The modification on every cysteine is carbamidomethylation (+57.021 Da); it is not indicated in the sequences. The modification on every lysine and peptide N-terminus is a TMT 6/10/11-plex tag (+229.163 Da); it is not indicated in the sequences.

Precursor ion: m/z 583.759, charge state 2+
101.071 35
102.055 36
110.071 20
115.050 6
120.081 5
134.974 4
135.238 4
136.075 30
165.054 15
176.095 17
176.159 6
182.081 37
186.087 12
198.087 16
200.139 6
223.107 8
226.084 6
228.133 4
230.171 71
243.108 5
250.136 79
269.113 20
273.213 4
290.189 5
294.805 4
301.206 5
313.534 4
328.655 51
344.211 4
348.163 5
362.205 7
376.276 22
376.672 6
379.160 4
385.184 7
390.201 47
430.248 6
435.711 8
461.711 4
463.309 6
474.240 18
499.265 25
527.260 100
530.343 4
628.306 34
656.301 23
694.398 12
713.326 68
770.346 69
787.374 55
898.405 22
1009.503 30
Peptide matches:
1. CHEGGQSY - 99%
Chemical formula: C45[13C]4H72N13[15N]O17S; Monoisotopic mass: 1165.5025 Da; Explained intensity: 62%; Backbone bonds with an ion: 7 of 7; Protein's organism: Homo sapiens
Peak annotations:
101.071 35 immonium Q
102.055 36 immonium E
110.071 20 immonium H
115.050 6 int(GG)
120.081 5 none
134.974 4 none
135.238 4 none
136.075 30 immonium Y
165.054 15 none
176.095 17 none
176.159 6 none
182.081 37 y1
186.087 12 int(GQ)
198.087 16 none
200.139 6 none
223.107 8 none
226.084 6 none
228.133 4 none
230.171 71 intact tag
243.108 5 int(GGQ)
250.136 79 none
269.113 20 y2
273.213 4 none
290.189 5 none
294.805 4 none
301.206 5 none
313.534 4 none
328.655 51 none
344.211 4 none
348.163 5 b4-H2O^2
362.205 7 a1
376.276 22 none
376.672 6 b5-H2O^2
379.160 4 y3-H2O
385.184 7 none
390.201 47 b1
430.248 6 none
435.711 8 none
461.711 4 none
463.309 6 none
474.240 18 none
499.265 25 a2
527.260 100 b2
530.343 4 none
628.306 34 a3
656.301 23 b3
694.398 12 none
713.326 68 b4
770.346 69 b5
787.374 55 none
898.405 22 b6
1009.503 30 none

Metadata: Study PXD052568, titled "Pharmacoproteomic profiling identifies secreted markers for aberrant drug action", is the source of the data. Sample origin: Homo sapiens. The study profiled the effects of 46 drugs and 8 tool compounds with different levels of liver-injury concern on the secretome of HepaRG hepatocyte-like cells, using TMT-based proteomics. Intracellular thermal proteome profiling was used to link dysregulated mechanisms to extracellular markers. Experimental condition: strain: HepaRG. The digestion used trypsin.